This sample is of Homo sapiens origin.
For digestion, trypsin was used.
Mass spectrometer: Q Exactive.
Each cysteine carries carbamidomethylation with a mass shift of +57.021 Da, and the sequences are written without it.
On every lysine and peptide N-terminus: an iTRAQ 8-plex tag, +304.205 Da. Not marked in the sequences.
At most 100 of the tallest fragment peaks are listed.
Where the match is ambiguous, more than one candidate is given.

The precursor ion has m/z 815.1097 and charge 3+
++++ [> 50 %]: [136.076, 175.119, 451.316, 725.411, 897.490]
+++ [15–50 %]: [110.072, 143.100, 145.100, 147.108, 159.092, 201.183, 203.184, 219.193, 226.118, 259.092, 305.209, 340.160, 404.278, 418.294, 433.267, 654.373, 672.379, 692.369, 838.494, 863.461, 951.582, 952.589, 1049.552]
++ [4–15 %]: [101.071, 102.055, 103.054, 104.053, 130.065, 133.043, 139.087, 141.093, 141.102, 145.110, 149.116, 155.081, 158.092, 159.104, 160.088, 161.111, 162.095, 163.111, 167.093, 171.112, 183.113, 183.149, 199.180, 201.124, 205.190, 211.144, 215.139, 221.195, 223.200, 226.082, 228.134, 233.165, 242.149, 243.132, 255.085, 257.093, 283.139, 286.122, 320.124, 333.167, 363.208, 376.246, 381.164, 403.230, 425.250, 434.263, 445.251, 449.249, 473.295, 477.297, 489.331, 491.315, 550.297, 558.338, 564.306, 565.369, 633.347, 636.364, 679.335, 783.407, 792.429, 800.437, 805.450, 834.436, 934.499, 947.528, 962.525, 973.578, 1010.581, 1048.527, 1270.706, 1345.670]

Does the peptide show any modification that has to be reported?
No, none to report.

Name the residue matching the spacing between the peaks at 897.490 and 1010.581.
Gap of 113.091 observed, consistent with residue mass 113.084 for leucine or isoleucine (L/I).

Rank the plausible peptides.
VSYALLFGDYLPQNIQAAR (confidence 0.99)

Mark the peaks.
101.071 immonium Q
136.076 immonium Y
158.092 y1-NH3
175.119 y1
320.124 internal FGD
340.160 internal PQN
404.278 b1
445.251 y4
449.249 y8²⁺
473.295 b2-H2O
491.315 b2
558.338 y5
636.364 b3-H2O
654.373 b3
672.379 y6
725.411 b4
783.407 y7-NH3
800.437 y7
838.494 b5
897.490 y8
951.582 b6
952.589 b6+i
1010.581 y9
1270.706 b9
1345.670 y12

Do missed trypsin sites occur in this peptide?
No, none.